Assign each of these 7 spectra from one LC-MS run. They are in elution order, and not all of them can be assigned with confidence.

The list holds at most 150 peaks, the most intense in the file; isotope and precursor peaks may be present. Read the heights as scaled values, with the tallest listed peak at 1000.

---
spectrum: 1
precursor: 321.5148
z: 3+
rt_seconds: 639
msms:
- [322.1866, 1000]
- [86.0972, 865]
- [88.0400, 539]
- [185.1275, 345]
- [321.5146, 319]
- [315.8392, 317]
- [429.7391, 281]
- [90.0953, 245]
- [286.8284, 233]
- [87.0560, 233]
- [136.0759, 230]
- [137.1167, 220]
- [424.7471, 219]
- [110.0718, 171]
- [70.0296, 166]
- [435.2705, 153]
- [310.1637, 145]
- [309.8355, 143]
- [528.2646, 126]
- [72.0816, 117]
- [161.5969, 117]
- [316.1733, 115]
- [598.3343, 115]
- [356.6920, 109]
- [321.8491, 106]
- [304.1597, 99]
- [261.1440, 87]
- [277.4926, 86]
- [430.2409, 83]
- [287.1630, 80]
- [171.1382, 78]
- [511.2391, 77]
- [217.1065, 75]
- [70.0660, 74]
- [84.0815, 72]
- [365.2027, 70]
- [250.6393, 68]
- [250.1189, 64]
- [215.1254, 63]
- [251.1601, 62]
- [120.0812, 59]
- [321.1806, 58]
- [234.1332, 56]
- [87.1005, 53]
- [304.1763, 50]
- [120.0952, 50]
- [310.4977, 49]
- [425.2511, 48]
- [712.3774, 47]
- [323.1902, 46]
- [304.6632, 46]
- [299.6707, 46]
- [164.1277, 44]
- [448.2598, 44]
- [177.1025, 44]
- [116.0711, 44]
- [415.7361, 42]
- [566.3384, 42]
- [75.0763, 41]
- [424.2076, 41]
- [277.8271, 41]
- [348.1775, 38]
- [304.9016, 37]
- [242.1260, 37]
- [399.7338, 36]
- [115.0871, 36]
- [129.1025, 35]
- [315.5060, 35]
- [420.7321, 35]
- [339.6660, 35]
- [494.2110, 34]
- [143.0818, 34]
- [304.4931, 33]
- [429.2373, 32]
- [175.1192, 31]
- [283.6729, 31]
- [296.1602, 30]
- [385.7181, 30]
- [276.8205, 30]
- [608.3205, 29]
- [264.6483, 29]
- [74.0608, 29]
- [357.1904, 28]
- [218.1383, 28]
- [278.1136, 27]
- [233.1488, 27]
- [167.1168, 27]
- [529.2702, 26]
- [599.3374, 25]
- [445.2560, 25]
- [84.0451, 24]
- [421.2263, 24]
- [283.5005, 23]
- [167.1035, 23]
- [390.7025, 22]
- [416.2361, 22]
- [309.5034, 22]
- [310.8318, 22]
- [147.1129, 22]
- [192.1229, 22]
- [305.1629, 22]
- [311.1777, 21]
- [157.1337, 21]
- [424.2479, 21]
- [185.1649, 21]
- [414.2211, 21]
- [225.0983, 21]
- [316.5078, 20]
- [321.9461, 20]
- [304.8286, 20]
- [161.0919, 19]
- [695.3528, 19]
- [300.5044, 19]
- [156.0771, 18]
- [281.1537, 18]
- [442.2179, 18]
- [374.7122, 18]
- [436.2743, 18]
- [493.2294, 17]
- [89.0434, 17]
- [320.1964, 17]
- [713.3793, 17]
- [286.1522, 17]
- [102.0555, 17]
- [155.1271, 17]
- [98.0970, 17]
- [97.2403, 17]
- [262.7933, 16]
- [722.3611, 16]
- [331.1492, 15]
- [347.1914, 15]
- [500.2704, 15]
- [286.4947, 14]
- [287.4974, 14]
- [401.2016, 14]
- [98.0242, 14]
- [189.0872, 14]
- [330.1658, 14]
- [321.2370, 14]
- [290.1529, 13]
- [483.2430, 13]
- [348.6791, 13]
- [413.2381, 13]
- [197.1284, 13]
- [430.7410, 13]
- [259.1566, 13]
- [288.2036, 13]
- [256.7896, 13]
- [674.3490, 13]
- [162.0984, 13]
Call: unidentified
Precursor neutral mass: 961.523 Da

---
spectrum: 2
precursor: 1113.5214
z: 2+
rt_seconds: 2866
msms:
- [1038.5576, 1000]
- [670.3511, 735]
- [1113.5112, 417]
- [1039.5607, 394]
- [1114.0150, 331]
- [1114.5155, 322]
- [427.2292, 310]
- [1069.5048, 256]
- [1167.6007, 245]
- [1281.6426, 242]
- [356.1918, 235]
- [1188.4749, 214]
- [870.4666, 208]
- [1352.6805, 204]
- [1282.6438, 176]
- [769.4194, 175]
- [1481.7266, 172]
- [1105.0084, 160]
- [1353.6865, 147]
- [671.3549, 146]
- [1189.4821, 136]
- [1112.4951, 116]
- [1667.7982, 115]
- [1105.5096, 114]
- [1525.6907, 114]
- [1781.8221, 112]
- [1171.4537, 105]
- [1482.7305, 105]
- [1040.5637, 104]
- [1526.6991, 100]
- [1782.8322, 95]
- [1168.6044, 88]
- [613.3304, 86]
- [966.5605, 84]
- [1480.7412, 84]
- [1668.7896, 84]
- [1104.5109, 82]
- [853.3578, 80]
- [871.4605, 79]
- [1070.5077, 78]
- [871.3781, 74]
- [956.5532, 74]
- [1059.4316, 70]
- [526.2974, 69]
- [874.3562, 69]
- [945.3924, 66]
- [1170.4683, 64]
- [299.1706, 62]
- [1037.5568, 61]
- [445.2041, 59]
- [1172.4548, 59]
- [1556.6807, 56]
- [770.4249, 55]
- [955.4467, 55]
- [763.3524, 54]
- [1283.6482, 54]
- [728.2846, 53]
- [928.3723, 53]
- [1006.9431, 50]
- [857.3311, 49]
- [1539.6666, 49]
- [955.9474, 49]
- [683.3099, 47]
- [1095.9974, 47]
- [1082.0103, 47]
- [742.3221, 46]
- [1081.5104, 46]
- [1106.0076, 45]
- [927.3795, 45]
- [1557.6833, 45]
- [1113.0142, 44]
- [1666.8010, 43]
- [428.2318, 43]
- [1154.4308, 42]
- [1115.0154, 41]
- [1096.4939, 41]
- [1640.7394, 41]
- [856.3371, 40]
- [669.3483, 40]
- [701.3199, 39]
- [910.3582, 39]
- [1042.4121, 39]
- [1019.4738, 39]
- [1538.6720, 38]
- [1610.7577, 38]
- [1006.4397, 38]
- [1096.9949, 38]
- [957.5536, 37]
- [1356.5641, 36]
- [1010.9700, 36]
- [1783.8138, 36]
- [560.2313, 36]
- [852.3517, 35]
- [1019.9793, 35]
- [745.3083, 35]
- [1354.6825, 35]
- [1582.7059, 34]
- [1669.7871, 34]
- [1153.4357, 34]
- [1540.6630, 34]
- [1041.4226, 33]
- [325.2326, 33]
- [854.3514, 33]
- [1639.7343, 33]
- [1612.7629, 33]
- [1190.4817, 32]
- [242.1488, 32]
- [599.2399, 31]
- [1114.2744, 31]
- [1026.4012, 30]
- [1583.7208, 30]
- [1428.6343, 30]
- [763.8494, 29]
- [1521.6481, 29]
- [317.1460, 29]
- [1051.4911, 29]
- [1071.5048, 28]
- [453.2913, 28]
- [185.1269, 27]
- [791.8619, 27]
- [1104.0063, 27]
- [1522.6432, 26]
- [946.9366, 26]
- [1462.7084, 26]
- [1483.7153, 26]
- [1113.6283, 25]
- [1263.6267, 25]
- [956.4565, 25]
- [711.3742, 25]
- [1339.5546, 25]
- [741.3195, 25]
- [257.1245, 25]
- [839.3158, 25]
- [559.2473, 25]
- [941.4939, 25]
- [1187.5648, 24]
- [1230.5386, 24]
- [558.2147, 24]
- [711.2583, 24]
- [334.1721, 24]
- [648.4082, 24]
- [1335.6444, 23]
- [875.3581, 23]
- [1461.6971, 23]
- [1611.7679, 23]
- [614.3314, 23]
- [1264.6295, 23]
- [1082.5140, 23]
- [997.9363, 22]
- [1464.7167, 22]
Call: no peptide assigned
Precursor neutral mass: 2225.028 Da

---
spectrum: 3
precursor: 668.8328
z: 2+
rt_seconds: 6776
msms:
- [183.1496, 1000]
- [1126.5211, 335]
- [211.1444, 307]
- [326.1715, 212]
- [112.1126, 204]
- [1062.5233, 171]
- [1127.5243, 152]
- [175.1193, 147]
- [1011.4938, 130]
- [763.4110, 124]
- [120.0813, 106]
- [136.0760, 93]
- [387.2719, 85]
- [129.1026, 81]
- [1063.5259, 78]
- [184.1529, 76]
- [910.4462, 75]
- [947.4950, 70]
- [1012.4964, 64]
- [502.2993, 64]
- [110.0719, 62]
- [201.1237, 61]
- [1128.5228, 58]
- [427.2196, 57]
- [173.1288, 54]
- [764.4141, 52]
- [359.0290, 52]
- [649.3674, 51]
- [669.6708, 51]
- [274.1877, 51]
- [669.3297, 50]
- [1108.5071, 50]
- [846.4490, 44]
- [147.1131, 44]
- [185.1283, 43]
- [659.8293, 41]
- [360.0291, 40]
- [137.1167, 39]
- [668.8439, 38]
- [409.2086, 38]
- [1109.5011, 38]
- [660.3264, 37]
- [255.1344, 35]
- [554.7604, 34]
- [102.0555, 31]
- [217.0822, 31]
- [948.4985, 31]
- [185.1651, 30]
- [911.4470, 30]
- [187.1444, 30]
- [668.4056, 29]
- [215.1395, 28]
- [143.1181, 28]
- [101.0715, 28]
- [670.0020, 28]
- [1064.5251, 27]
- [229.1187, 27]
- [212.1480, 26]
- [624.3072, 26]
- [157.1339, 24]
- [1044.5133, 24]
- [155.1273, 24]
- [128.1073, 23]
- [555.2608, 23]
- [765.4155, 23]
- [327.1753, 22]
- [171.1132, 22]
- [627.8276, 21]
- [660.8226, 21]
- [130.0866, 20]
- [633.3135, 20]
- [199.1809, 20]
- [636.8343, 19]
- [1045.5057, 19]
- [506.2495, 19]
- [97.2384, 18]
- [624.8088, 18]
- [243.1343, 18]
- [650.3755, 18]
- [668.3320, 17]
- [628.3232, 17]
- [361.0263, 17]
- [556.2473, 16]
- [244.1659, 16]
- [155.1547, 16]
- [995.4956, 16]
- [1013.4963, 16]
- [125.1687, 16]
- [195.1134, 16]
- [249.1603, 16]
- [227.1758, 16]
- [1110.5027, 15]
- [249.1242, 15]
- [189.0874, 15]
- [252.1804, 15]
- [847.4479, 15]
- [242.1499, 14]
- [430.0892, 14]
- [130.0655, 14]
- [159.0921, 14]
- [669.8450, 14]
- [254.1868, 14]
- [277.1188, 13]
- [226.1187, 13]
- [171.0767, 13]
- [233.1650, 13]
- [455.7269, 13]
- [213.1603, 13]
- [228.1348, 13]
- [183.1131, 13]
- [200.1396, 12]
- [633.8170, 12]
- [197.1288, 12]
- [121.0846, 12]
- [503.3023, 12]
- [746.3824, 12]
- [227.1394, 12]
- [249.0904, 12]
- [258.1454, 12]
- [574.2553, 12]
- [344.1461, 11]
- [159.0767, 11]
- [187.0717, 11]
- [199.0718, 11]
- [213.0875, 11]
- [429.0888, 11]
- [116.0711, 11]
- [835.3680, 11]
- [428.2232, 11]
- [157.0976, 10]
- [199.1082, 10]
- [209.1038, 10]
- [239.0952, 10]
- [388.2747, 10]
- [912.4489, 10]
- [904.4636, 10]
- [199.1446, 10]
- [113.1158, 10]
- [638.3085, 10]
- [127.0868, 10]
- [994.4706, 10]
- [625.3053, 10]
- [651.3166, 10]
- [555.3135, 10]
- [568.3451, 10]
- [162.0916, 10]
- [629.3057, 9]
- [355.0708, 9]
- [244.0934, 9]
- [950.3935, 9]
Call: unidentified
Precursor neutral mass: 1335.651 Da

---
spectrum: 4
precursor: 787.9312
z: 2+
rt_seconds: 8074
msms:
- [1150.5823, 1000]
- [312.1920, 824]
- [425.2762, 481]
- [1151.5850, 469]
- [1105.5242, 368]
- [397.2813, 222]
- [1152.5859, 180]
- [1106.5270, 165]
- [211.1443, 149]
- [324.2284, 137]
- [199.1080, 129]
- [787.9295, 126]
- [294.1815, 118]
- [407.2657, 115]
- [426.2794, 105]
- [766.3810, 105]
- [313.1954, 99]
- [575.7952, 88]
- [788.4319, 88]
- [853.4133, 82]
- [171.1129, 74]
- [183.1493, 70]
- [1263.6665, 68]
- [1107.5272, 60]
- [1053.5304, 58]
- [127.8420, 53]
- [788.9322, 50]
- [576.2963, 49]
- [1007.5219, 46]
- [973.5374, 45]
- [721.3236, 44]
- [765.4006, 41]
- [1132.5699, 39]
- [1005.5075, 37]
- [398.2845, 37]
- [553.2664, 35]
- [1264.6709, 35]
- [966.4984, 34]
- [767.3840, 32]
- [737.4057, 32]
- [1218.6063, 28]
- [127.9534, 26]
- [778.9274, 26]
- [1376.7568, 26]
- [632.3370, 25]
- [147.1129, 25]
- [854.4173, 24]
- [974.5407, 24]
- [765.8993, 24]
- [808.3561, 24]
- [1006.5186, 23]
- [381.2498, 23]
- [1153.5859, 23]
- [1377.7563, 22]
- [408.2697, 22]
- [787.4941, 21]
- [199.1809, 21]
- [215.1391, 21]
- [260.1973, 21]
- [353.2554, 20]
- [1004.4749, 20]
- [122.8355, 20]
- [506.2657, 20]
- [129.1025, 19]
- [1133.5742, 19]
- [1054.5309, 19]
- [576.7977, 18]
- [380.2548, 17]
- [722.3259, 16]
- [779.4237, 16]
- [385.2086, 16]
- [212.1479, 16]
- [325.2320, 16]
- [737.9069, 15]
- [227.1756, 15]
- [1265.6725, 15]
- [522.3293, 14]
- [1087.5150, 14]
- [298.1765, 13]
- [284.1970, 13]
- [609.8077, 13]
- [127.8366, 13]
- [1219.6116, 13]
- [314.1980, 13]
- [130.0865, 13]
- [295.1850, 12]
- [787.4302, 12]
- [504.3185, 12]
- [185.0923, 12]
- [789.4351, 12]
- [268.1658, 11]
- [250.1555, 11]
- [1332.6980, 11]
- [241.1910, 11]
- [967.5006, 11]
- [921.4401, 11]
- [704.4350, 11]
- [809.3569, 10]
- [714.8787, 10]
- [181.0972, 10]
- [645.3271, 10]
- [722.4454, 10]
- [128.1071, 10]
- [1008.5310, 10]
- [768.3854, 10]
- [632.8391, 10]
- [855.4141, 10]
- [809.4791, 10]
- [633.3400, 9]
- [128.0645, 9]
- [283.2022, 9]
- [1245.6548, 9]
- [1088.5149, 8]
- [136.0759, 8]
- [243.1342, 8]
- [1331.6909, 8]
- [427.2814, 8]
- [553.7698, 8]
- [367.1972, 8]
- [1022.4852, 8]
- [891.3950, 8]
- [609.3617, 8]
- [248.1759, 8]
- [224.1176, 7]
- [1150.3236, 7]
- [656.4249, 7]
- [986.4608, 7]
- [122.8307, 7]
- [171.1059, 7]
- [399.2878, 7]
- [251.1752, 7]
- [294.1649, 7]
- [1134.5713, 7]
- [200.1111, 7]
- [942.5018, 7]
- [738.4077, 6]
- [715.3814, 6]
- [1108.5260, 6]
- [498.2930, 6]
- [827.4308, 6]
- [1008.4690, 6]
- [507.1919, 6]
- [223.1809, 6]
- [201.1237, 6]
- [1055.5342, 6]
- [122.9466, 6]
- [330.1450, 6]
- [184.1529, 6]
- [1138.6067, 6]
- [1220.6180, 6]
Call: not identified
Precursor neutral mass: 1573.848 Da

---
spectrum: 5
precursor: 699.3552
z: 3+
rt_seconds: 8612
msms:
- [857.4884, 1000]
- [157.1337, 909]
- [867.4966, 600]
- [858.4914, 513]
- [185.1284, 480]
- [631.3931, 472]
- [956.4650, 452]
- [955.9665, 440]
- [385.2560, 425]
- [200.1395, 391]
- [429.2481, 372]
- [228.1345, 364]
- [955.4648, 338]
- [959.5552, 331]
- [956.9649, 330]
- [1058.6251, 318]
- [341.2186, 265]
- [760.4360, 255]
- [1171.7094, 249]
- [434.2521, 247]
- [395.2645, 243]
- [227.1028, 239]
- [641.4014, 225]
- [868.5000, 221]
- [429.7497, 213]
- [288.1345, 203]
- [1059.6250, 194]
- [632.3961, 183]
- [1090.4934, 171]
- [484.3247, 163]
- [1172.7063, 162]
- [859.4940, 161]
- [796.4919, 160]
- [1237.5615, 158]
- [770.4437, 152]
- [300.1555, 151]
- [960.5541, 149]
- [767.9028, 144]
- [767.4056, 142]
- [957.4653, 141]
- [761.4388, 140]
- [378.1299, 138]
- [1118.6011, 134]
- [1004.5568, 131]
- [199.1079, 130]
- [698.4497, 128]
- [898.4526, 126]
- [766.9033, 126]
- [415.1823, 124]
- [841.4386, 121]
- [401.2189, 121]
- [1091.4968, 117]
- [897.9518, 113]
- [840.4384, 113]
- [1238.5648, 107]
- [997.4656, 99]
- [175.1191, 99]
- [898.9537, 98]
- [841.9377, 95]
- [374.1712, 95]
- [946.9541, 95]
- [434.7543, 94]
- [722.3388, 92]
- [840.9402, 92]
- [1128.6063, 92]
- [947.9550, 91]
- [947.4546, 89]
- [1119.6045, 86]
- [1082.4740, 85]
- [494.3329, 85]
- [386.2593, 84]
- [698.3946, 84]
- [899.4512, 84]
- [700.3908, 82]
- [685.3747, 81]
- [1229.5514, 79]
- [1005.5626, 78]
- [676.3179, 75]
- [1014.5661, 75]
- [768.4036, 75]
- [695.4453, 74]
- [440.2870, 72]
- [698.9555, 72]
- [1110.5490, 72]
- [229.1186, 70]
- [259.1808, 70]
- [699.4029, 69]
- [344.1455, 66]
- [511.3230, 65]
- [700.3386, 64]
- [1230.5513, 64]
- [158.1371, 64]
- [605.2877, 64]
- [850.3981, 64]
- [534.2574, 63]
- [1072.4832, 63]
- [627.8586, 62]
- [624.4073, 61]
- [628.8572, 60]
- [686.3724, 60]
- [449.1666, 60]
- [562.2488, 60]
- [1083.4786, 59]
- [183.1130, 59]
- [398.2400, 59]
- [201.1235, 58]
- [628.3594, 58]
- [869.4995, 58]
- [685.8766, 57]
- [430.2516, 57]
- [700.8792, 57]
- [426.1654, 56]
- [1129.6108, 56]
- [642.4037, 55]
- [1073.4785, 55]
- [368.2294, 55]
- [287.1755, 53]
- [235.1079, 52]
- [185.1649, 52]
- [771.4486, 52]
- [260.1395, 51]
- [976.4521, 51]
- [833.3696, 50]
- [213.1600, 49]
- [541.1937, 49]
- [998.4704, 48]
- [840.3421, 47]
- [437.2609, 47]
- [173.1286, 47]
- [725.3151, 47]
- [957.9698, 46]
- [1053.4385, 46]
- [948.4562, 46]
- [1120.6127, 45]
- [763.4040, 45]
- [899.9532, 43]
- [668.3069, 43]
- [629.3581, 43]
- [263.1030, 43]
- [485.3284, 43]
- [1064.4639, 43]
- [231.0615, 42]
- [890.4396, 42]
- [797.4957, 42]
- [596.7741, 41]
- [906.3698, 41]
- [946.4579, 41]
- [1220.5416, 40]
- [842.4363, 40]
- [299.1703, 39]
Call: not identified
Precursor neutral mass: 2095.044 Da

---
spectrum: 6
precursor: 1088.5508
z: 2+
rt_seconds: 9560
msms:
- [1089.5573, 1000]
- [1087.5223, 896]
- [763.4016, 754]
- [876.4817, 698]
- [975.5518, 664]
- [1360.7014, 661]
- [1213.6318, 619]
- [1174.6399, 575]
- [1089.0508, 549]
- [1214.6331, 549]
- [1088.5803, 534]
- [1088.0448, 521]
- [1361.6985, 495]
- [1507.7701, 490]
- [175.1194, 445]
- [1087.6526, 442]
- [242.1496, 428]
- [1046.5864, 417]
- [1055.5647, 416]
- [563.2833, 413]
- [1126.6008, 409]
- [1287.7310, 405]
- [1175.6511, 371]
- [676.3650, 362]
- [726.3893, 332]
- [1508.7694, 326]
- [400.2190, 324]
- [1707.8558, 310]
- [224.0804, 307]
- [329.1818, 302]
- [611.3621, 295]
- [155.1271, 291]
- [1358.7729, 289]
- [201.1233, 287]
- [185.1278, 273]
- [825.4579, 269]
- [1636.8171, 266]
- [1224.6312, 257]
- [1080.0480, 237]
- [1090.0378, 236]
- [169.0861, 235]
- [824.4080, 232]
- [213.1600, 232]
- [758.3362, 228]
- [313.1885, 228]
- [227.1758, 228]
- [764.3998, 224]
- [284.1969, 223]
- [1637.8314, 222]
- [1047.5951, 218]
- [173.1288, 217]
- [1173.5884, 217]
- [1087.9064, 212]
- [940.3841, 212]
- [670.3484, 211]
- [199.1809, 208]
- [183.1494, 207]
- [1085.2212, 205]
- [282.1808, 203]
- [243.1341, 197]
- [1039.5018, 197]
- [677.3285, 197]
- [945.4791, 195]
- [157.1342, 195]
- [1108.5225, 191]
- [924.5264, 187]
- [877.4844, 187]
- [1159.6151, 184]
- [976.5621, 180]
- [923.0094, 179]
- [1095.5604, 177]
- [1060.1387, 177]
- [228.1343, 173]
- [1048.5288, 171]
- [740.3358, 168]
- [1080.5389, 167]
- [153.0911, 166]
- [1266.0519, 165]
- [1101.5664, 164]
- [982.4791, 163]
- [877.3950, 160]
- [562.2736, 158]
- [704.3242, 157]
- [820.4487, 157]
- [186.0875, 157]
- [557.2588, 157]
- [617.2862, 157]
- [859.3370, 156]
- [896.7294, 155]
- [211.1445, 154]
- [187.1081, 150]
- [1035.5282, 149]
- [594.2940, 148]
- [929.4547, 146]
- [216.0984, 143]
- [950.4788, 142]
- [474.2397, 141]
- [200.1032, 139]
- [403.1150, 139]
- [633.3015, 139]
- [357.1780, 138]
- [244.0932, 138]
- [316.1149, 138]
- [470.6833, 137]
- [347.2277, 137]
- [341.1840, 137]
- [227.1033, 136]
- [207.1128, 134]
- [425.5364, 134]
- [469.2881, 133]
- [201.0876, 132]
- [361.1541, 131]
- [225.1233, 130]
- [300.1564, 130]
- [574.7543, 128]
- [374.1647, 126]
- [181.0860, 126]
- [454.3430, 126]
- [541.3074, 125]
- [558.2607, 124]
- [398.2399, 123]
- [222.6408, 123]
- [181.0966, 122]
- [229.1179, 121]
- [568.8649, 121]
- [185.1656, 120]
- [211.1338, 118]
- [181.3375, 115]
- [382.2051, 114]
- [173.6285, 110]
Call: unassigned
Precursor neutral mass: 2175.087 Da

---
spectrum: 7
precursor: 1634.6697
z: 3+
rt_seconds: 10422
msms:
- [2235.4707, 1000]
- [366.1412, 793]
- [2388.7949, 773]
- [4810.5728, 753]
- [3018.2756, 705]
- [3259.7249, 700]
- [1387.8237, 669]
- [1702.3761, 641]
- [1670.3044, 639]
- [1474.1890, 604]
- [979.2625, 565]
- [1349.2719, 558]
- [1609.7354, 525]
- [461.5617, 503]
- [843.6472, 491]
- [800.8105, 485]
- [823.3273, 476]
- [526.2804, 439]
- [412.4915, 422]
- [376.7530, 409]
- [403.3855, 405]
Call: no reliable match
Precursor neutral mass: 4900.987 Da

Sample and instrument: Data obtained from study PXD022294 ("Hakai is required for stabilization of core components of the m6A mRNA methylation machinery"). The biological material was derived from Drosophila melanogaster. Digestion was done with trypsin. MS2 spectra: HCD, acquired on Q Exactive Plus.